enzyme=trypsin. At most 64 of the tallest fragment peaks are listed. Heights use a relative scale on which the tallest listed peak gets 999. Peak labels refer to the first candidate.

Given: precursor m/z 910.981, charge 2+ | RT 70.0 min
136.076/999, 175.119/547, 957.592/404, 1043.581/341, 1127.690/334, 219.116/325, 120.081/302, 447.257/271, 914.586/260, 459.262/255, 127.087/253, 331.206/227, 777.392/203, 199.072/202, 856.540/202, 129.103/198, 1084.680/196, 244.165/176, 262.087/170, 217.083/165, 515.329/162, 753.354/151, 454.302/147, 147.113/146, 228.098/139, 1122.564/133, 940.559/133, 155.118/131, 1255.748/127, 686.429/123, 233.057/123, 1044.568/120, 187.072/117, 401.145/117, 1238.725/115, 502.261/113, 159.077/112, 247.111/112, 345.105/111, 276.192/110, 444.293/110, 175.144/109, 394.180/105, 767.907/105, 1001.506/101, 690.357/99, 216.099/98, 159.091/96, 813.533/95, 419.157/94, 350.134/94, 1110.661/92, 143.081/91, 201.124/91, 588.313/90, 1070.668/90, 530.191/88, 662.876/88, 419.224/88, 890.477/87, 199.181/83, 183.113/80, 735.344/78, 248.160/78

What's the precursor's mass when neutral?
Neutral mass = 2 × (m/z − 1.00728) = 1819.947 Da.

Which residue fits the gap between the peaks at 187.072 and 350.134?
They sit 163.062 apart, and that matches tyrosine (Y) (residue mass 163.063).

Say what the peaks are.
- 175.119: y1 +R
- 331.206: y3 +GV
- 444.293: y4 +L
- 515.329: y5 +A
- 686.429: y6 +K[+43.0058]
- 856.540: y8 +GL
- 957.592: y9 +T
- 1070.668: y10 +I
- 1127.690: y11 +G
- 1255.748: y12 +Q
- 187.072: b2 +EG
- 350.134: b3 +Y
- 940.559: y9-NH3
- 1110.661: y11-NH3
- 1238.725: y12-NH3
- 419.157: b4-H2O
- 159.077: a2
- 136.076: Y immonium

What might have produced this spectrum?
{"EGYSEQGITGLK[+43.0058]ALGVR": 0.90}

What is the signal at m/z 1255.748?
The m/z 1255.748 peak is y12, meaning the last 12 residues (QGITGLKALGVR), charge 1+.

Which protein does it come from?
DNA replication licensing factor MCM6 (PTSG_11588, F2TWK1, Salpingoeca rosetta), residues 276 to 292.

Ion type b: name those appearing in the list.
b2 and b3.

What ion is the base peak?
The ion at m/z 136.076 is Y immonium, corresponding to the immonium ion of tyrosine.